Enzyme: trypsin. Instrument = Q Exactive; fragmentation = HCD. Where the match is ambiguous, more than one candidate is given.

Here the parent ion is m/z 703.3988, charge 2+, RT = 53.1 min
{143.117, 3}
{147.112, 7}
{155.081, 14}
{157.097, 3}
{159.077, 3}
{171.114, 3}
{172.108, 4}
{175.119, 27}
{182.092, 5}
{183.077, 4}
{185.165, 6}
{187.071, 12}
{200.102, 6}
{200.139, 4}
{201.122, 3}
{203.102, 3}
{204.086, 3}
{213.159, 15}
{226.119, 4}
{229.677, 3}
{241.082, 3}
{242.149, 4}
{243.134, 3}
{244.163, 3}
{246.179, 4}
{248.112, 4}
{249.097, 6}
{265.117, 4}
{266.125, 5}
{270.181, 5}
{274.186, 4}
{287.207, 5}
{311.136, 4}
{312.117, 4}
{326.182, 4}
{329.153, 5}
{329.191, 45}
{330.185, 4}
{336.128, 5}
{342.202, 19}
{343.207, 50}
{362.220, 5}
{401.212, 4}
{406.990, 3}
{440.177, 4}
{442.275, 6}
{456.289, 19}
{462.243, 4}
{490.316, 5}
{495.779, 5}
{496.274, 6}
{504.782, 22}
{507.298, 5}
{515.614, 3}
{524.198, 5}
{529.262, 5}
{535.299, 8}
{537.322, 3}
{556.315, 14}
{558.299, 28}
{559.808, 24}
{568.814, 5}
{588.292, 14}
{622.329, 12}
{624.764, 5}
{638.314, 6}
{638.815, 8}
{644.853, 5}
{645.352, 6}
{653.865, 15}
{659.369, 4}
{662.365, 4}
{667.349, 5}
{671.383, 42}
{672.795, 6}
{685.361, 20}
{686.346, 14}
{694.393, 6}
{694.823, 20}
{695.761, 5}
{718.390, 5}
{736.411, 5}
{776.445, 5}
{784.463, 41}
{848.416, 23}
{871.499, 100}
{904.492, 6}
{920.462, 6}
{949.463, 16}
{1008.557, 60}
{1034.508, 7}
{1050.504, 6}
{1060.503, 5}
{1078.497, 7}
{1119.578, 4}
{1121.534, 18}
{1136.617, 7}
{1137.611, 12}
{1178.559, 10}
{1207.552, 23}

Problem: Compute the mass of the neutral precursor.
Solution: Computed: 1404.783 Da. Method: (m/z − 1.00728) × 2.

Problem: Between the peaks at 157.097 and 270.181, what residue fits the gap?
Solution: Here the gap is 113.084, a match for leucine or isoleucine (L/I) with its residue mass of 113.084.

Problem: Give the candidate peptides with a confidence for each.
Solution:
  VGIQHSLLSQPAR	secure

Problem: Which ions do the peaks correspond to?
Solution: 175.119 y1, 343.207 y3, 558.299 y5, 671.383 y6, 784.463 y7, 871.499 y8, 1008.557 y9, 504.782 y9 2+, 1136.617 y10, 568.814 y10 2+, 653.865 y12 2+, 157.097 b2, 270.181 b3, 535.299 b5, 622.329 b6, 326.182 y3-NH3, 495.779 y9-H2O 2+, 496.274 y9-NH3 2+, 559.808 y10-H2O 2+, 644.853 y12-H2O 2+, 645.352 y12-NH3 2+, 718.390 b7-NH3, 694.393 prec-H2O 2+, 143.117 GI-CO internal, 171.114 GI internal, 201.122 SL internal, 226.119 QP internal, 242.149 IQ internal, 266.125 QH internal

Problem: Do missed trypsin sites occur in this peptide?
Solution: No site was missed.